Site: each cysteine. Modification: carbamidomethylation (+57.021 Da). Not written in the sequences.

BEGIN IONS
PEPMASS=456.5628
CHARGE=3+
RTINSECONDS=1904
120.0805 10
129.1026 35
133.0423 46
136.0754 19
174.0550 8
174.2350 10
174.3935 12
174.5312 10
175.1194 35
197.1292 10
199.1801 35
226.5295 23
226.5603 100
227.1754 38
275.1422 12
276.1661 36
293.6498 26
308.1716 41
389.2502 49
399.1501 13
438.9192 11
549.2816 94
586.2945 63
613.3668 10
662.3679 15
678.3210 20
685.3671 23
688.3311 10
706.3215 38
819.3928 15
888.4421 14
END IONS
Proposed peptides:
1. LGHPDGELCLTR (prob. 0.99)
Elemental formula: C57H94N18O19S
Calculated monoisotopic mass: 1366.6663 Da
Explained intensity: 47%
Order taken from the database: L1-H3, P4-E7
Matched peaks: y4 at 549.2816, y3 at 389.2502, Imm-C(cam) at 133.0423, b3 at 308.1716, b7 at 706.3215, y2 at 276.1661, y1 at 175.1194, a7 at 678.3210, y5 at 662.3679, b8 at 819.3928, int. PDGE at 399.1501, y4^2 at 275.1422

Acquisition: The sample was taken from Fomitopsis pinicola. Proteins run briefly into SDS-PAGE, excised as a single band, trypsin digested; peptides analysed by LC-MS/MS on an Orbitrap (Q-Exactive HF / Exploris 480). Digestion protease: trypsin. The instrument in this experiment was Orbitrap Exploris 480.